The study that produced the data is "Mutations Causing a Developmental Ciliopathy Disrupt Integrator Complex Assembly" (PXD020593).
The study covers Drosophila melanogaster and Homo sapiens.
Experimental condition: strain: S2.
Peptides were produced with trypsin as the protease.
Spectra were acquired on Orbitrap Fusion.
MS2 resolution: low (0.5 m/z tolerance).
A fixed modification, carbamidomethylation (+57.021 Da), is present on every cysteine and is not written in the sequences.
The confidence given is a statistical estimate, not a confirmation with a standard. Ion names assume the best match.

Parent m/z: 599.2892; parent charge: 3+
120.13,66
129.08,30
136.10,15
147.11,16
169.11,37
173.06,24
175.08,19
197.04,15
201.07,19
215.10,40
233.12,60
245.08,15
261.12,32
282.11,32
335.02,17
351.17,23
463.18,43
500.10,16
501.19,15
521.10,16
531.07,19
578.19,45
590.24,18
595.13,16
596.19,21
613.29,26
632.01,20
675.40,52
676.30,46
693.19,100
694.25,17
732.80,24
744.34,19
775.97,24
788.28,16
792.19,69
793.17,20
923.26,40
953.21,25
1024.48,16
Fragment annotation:
y1	175.08
y2	335.02
y3	463.18
y4	578.19
y5	693.19
y6	792.19
y7	923.26
b2	261.12
b4^2+	215.10
a2	233.12
immonium F	120.13
y5 13C	694.25
y6 13C	793.17
Matches:
- FLPALMSLMVDDQCR, 99%
Modified residues: only the fixed ones
Formula: C77H126N20O23S3
Monoisotopic mass: 1794.8467 Da
Precursor error: -0.5 ppm
Explained intensity: 48%
Bond coverage: 9 of 14
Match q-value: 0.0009